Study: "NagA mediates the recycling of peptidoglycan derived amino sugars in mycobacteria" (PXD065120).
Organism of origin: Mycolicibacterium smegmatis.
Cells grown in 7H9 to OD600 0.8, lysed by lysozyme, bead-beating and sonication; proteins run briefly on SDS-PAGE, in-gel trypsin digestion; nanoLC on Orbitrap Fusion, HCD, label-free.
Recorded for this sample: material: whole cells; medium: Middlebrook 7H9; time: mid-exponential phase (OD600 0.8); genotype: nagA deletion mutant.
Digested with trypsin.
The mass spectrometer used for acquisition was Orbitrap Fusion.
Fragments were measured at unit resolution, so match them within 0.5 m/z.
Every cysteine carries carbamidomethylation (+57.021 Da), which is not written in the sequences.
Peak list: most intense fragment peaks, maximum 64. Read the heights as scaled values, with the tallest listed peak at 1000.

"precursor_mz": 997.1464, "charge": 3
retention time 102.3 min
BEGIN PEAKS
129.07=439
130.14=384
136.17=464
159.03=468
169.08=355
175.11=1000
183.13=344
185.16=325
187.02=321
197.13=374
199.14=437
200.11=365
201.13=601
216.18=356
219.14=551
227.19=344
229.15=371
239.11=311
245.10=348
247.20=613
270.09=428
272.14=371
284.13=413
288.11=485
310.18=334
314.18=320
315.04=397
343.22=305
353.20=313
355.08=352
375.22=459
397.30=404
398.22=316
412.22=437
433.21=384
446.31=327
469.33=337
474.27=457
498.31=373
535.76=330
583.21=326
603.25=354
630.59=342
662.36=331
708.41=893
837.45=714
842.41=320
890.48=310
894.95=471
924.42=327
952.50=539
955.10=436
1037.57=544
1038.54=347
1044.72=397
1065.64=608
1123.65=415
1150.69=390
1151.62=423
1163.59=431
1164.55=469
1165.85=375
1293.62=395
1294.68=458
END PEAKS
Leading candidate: VFEGTDACTTPVLSFAEVLDEPHVAER
Confidence: 0.90
Formula: C131H201N33O45S; Theoretical neutral mass: 2988.4175 Da; Cleavages seen: 11 of 26; Taxon: Mycolicibacterium smegmatis; Precursor neutral mass: 2988.417 Da; Order taken from the database: V1-F2, E3-G4, T5-A16, P22-H23, A25-E26
Fragment ions: {"y1": 175.11, "y3": 375.22, "y4": 474.27, "y6": 708.41, "y7": 837.45, "y8": 952.50, "y9": 1065.64, "y10": 1164.55, "y11": 1293.62, "b2": 247.20, "b4": 433.21, "a2": 219.14}